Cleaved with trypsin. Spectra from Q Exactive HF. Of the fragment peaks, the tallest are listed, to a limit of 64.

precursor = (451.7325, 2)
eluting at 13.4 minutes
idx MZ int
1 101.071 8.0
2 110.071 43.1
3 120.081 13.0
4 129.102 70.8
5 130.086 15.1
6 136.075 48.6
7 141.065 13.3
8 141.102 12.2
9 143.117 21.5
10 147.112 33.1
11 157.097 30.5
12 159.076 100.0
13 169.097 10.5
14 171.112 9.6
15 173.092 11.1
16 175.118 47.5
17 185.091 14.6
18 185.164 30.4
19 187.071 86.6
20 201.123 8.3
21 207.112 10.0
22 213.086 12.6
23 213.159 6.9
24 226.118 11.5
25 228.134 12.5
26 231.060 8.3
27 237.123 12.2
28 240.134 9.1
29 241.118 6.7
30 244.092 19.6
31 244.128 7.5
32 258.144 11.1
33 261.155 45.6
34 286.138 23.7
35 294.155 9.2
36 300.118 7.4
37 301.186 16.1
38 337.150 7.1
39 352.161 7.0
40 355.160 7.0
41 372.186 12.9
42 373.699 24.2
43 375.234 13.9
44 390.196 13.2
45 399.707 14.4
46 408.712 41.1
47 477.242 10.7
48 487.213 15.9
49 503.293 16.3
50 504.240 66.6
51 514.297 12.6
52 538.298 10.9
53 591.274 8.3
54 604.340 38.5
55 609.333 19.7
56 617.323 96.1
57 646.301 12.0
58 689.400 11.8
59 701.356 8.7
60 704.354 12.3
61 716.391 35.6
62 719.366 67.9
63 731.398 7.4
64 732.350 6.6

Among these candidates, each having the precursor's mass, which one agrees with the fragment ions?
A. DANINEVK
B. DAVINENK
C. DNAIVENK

B, peptide DAVINENK. Looking at matched b and y ions, we get 3 for A, 8 for B and 3 for C.

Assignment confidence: 0.99
Fragment matches:
129.102	y1-H2O
130.086	y1-NH3
147.112	y1
159.076	a2
187.071	b2
244.128	y2-NH3
258.144	a3
261.155	y2
286.138	b3
372.186	y3-H2O
390.196	y3
487.213	y4-NH3
504.240	y4
617.323	y5
716.391	y6